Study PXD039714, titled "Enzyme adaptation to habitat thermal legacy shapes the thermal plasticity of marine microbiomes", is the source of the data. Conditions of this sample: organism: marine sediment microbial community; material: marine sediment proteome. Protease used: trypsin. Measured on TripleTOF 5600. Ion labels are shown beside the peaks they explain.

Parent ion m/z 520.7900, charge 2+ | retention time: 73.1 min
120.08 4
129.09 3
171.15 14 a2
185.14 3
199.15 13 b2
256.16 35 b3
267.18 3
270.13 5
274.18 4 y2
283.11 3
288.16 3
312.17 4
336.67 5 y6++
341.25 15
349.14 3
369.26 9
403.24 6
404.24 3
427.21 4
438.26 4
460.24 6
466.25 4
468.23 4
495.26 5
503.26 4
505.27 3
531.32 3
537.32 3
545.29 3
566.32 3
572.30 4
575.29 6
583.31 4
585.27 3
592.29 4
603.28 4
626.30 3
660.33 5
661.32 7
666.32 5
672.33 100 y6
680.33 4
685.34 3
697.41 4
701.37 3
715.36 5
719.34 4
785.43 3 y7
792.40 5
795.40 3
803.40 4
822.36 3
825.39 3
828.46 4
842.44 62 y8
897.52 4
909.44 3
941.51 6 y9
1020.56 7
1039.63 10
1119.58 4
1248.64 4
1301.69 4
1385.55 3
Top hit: VVGLPGDEVR - almost certain, 98%
Molecular formula: C45H77N13O15
Calculated monoisotopic mass: 1039.5662 Da
Mass error: -0.7 ppm
Explained intensity: 50%
Backbone bonds with an ion: 5 of 9
Observed mass: 1039.565 Da